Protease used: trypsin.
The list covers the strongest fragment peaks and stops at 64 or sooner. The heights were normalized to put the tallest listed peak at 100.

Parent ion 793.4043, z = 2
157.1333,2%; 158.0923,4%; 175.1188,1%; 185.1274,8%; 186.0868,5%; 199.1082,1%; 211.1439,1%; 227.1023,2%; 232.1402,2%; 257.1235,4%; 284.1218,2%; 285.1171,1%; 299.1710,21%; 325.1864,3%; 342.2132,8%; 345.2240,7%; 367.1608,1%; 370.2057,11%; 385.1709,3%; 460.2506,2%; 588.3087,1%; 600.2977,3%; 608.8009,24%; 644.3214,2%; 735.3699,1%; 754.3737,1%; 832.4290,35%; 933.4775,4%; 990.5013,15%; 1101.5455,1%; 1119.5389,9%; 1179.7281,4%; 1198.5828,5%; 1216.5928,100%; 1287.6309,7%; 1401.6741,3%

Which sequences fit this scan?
{"LANAPEGTPFQDLGR": "99%"}

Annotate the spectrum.
157.1333 = a2 | 158.0923 = y1-NH3 | 175.1188 = y1 | 185.1274 = b2 | 186.0868 = internal-AN | 199.1082 = internal-TP | 227.1023 = internal-PE | 232.1402 = y2 | 257.1235 = internal-ANA | 284.1218 = internal-PEG | 299.1710 = b3 | 342.2132 = a4 | 345.2240 = y3 | 370.2057 = b4 | 385.1709 = internal-PEGT | 460.2506 = y4 | 588.3087 = y5 | 608.8009 = y11²⁺ | 644.3214 = y12²⁺ | 754.3737 = b8 | 832.4290 = y7 | 933.4775 = y8 | 990.5013 = y9 | 1119.5389 = y10 | 1198.5828 = y11-H2O | 1216.5928 = y11 | 1287.6309 = y12 | 1401.6741 = y13

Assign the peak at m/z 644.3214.
Peak at m/z 644.3214, assigned y12²⁺: the last 12 residues (APEGTPFQDLGR), charge 2+.

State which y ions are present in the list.
y1, y2, y3, y4, y5, y7, y8, y9, y10, y11, y12 and y13.